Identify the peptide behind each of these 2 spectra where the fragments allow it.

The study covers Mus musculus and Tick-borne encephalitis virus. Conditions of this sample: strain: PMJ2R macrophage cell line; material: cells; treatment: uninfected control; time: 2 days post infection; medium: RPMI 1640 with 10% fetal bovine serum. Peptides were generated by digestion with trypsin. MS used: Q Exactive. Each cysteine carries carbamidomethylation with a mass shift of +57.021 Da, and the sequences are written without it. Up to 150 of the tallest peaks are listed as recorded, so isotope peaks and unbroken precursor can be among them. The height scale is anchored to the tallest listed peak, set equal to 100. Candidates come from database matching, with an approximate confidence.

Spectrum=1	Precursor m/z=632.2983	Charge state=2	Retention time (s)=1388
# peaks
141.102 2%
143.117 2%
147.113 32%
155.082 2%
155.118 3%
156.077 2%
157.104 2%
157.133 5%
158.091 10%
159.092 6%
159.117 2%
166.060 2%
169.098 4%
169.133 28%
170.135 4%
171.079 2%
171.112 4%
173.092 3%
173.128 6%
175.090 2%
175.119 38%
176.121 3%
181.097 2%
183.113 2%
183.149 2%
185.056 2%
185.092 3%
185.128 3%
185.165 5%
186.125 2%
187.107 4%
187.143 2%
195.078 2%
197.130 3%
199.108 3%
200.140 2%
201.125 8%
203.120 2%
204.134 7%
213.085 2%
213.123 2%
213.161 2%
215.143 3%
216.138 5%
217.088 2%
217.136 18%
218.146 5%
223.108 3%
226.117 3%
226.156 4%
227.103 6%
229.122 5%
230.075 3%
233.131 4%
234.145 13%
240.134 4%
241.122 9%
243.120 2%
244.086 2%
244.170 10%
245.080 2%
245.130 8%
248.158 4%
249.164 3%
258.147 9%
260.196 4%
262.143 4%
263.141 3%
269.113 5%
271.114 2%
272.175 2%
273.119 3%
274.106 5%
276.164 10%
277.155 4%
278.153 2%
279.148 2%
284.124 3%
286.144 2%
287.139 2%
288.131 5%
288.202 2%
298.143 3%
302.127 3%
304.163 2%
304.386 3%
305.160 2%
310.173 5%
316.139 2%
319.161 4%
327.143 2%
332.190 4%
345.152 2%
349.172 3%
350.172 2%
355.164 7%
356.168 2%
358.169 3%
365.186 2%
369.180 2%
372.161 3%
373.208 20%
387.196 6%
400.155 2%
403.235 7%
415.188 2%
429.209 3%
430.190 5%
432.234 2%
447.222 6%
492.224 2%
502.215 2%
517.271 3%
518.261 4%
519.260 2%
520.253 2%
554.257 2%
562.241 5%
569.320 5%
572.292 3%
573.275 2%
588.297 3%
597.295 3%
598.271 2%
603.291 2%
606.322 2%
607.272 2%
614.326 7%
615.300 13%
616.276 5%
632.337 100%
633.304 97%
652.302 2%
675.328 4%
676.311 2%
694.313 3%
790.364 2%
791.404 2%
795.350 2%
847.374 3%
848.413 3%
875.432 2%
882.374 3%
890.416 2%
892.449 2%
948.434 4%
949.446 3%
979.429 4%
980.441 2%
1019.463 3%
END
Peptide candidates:
- LMATGDLDQDGK | 0.99
PTMs: none
Precursor mass error: +0.6 ppm
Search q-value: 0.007
Protein match: Plastin-2 (Lcp1, Q61233)
Residues the ladder does not order: L1-M2
Fragment annotation: 147.113 (y1), 186.125 (y2-H2O), 187.107 (y2-NH3), 204.134 (y2), 217.136 (a2), 245.130 (b2), 319.161 (y3), 415.188 (y8-H2O++), 429.209 (y4-H2O), 430.190 (y4-NH3), 447.222 (y4), 562.241 (y5), 675.328 (y6), 790.364 (y7), 847.374 (y8), 948.434 (y9), 1019.463 (y10)

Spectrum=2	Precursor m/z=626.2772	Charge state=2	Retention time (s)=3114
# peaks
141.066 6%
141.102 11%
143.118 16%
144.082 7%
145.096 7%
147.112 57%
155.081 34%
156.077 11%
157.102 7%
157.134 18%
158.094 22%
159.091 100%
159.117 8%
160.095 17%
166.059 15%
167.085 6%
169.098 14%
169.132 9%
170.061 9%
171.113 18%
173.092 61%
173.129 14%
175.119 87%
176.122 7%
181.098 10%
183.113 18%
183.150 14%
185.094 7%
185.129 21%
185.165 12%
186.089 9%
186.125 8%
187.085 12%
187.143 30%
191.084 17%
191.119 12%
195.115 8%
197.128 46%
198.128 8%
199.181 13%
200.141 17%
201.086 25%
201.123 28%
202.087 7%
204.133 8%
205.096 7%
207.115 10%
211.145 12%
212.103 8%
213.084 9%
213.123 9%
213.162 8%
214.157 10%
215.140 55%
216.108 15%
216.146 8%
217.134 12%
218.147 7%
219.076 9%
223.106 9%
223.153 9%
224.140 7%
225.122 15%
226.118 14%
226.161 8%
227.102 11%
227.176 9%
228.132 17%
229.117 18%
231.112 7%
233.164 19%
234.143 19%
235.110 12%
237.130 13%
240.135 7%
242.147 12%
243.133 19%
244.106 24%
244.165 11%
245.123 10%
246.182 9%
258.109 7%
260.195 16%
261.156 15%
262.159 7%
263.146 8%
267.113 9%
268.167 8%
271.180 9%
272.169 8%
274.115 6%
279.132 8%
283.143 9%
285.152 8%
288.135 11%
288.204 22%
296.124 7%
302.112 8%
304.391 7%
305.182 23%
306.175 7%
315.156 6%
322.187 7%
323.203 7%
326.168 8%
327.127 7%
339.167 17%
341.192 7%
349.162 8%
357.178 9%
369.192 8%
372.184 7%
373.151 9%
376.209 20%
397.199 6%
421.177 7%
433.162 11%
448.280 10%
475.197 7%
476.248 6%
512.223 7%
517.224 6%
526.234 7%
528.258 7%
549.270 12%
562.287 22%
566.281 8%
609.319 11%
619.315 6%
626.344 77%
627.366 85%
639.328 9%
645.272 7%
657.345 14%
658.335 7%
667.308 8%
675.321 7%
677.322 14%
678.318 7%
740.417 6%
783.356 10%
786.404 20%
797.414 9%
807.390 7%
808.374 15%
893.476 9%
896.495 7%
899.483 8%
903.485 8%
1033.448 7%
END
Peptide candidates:
- AEGWMDWAASK | 0.80
Fragment annotation: 147.112 (y1), 159.091 (immonium W), 160.095 (immonium W isotope), 173.092 (a2), 201.086 (b2), 234.143 (y2), 258.109 (b3), 305.182 (y3), 339.167 (y6++), 373.151 (internal-EGW), 517.224 (y9-H2O++), 526.234 (y9++), 562.287 (y5), 677.322 (y6), 808.374 (y7), 1033.448 (y9-H2O)